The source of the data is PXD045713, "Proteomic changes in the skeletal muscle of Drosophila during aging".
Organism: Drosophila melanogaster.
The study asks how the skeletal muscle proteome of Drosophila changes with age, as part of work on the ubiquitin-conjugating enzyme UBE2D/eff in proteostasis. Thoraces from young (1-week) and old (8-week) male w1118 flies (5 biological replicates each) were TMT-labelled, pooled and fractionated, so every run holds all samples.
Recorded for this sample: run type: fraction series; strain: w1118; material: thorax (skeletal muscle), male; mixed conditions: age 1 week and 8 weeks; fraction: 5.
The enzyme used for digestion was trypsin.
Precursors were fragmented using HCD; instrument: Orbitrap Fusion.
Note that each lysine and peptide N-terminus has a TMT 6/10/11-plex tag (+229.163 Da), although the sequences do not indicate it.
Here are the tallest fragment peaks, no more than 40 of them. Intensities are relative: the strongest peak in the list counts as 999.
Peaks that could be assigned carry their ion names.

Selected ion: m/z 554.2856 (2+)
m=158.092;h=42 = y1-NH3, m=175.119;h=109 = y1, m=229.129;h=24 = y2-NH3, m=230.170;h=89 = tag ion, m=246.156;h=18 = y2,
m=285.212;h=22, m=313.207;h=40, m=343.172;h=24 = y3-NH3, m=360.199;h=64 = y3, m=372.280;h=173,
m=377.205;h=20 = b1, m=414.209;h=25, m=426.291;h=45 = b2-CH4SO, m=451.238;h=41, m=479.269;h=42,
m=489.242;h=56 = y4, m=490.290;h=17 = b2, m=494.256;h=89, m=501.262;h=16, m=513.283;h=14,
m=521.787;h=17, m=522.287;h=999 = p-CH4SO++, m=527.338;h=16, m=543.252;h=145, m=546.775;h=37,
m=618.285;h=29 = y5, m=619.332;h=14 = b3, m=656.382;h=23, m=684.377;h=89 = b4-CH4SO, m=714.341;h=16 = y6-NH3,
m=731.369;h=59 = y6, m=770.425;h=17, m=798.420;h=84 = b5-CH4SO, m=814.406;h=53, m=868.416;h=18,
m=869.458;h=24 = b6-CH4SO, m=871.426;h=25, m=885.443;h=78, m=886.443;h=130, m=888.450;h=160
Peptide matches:
* M(ox)IEENAR	very high, 99%
Modified residues: oxidation on M1
Elemental formula: C42[13C]4H79N12[15N]O16S
Monoisotopic mass: 1106.5593 Da
Precursor error: -2.4 ppm
Explained intensity: 61%
Bond coverage: 6 of 6
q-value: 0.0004
Protein's organism: Drosophila melanogaster
Observed mass: 1106.557 Da
Stretches of unproven order: none